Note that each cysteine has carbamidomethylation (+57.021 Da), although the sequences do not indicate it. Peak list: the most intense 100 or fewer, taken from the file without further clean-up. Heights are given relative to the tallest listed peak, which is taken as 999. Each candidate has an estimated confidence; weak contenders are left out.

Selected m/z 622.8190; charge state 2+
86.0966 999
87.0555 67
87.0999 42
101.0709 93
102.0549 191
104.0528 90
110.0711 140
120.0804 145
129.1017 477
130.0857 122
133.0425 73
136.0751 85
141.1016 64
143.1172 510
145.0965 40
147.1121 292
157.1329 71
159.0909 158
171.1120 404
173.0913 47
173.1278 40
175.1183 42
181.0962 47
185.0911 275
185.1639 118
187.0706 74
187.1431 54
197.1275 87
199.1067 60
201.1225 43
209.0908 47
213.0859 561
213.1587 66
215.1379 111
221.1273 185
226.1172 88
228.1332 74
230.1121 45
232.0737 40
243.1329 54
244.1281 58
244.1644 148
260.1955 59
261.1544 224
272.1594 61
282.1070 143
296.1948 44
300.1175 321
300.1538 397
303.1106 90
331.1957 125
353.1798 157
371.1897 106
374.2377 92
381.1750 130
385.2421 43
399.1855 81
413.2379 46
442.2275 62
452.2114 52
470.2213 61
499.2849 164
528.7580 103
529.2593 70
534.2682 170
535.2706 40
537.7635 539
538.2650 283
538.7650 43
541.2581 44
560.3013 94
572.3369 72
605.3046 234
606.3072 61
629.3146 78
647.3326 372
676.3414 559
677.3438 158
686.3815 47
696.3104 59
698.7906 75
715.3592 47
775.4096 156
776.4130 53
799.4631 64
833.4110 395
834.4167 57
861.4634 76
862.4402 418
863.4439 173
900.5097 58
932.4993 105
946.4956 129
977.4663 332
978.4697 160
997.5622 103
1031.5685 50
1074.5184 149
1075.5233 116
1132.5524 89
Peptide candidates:
* GLPDSVAACLNK, confident
Modifications: only the fixed ones
Theoretical neutral mass: 1243.6231 Da
Matched intensity: 55%
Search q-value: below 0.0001
Source protein: UTP--glucose-1-phosphate uridylyltransferase (UGP2, A0A671TYX6)
Protein positions: 110-121
Protein's organism: Sparus aurata
Neutral mass: 1243.623 Da
Peak identities: L/I immonium (86.0966); N immonium (87.0555); L/I immonium isotope (87.0999); y1-H2O (129.1017); y1-NH3 (130.0857); C(cam) immonium (133.0425); a2 (143.1172); y1 (147.1121); b2 (171.1120); y2-NH3 (244.1281); y2 (261.1544); PDS-H2O internal (282.1070); PDS internal (300.1175); AAC internal (303.1106); y3 (374.2377); PDSV internal (399.1855); a5 (442.2275); b5-H2O (452.2114); b5 (470.2213); y10-H2O++ (528.7580); y10-H2O++ isotope (529.2593); y4 (534.2682); y4 isotope (535.2706); y10++ (537.7635); y10++ isotope (538.2650); y10++ 2nd isotope (538.7650); PDSVAA internal (541.2581); y5 (605.3046); y5 isotope (606.3072); y6 (676.3414); y6 isotope (677.3438); y7 (775.4096); y7 isotope (776.4130); y8 (862.4402); y8 isotope (863.4439); y9 (977.4663); y9 isotope (978.4697); y10 (1074.5184); y10 isotope (1075.5233)

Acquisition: Sample organism: Sparus aurata. Proteins were proteolysed with trypsin. Measured on Q Exactive.